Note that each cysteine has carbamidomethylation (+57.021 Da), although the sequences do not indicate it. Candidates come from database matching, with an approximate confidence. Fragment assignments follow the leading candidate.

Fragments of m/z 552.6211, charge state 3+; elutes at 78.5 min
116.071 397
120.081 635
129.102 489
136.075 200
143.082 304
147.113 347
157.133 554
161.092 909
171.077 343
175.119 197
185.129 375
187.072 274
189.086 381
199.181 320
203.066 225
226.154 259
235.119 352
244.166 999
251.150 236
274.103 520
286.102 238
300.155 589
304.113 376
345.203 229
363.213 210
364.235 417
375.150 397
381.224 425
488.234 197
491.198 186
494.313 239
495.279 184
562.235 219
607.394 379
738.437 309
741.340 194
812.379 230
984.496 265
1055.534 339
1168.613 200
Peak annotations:
147.113,y1 +K
244.166,y2 +P
381.224,y3 +H
494.313,y4 +L
607.394,y5 +L
738.437,y6 +M
984.496,y8 +DM
1055.534,y9 +A
1168.613,y10 +L
189.086,b2 +TS
304.113,b3 +D
375.150,b4 +A
488.234,b5 +L
129.102,y1-18
226.154,y2-18
363.213,y3-18
171.077,b2-18
286.102,b3-18
161.092,a2
157.133,internal AL-28
185.129,internal AL
187.072,internal DA
203.066,internal SD
235.119,internal HP
251.150,internal LH
274.103,internal SDA
300.155,internal DAL
364.235,internal LLH
491.198,internal DMML
Suggested sequence: TSDALLADMMLLHPK - 99%
Modifications: none
Molecular formula: C72H122N18O22S2
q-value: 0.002
Protein: Dihydrofolate synthase/folylpolyglutamate synthase (SAMN04488557_0393, A0A1I7MV21)
Protein positions: 9-23
Measured neutral mass: 1654.841 Da
Order not fixed by the main ion series: T1-S2, D8-M9

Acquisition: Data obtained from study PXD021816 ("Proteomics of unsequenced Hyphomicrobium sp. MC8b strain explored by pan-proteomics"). Sample: Hyphomicrobium sp. MC8b. Recorded for this sample: strain: MC8b; material: cells; medium: mineral minimal medium; time: exponential phase; genome: PRJEB40967. Digestion: trypsin. Analysis was carried out on Q Exactive HF.